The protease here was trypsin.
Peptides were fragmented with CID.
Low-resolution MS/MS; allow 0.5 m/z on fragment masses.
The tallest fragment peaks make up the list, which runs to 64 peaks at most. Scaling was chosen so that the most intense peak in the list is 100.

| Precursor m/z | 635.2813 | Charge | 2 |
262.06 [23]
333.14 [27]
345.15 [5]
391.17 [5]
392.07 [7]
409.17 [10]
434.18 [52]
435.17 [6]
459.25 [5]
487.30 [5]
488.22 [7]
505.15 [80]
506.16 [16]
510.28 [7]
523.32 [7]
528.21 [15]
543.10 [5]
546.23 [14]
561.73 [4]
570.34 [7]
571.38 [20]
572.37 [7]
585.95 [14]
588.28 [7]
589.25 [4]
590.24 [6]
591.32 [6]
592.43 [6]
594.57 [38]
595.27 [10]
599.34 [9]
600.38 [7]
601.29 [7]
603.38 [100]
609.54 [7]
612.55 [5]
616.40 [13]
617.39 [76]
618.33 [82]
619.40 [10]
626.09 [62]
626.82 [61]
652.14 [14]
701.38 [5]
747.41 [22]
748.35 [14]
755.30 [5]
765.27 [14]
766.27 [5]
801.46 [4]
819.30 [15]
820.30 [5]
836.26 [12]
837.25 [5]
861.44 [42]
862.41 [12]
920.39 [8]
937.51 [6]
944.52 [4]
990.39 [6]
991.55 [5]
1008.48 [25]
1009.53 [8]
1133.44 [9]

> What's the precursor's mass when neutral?
The neutral mass is 1268.548 Da, from (m/z − 1.00728) × 2.

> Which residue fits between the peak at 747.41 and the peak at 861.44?
Measured gap 114.03 versus residue mass 114.04: a match to asparagine (N).

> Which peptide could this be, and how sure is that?
M[Oxidation]NM[Oxidation]NELATASR (prob. 99%)

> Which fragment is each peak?
262.06 b2 or y2 | 333.14 y3 | 391.17 b3-H2O | 392.07 b3-NH3 | 409.17 b3 | 434.18 y4 | 435.17 y4 iso1 | 487.30 y5-H2O | 488.22 y5-NH3 | 505.15 y5 | 561.73 y10^2 | 601.29 y6-NH3 | 618.33 y6 | 619.40 y6 iso1 | 626.09 precursor-H2O^2 | 652.14 b5 | 747.41 y7 | 748.35 y7 iso1 | 765.27 b6 | 766.27 b6 iso1 | 819.30 b7-NH3 | 820.30 b7-NH3 iso1 | 836.26 b7 | 837.25 b7 iso1 | 861.44 y8 | 862.41 y8 iso1 | 920.39 b8-NH3 | 1008.48 y9 | 1009.53 y9 iso1

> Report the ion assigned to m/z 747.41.
At m/z 747.41 the ion is y7, which denotes the last 7 residues (ELATASR), charge 1+.

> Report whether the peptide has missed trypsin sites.
Zero missed sites.

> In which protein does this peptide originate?
Acetolactate synthase (SAMN02745229_00035, A0A1M5PNS0, Butyrivibrio fibrisolvens), residues 439 to 449.

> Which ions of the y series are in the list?
y3, y4, y5, y6, y7, y8, y9 and y10.